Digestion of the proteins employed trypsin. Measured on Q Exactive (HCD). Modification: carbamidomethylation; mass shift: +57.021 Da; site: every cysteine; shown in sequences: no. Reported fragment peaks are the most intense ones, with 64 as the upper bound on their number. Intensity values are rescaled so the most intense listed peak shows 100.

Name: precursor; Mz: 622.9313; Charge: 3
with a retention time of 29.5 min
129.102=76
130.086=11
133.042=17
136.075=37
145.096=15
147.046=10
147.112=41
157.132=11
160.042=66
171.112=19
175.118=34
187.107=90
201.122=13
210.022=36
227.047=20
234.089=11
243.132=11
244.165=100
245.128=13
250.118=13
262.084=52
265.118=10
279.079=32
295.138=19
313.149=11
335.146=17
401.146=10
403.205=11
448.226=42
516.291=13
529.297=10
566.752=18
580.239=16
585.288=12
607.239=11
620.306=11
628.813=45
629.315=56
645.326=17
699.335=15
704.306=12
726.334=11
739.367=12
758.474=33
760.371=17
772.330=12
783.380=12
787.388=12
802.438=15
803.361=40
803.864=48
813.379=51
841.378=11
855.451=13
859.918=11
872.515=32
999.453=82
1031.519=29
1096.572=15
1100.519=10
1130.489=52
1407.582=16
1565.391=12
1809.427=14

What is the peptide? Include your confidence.
TCPTNYMWNNHICR [almost certain]

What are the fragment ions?
175.12 → y1
335.15 → y2
448.23 → y3
585.29 → y4
699.34 → y5
813.38 → y6
999.45 → y7
1130.49 → y8
1407.58 → y10
704.31 → y10^2
803.36 → y12^2
262.08 → b2
234.09 → a2
295.14 → internal PTN-H2O
313.15 → internal PTN
133.04 → C(cam) immonium
136.08 → Y immonium
803.86 → y12^2 iso1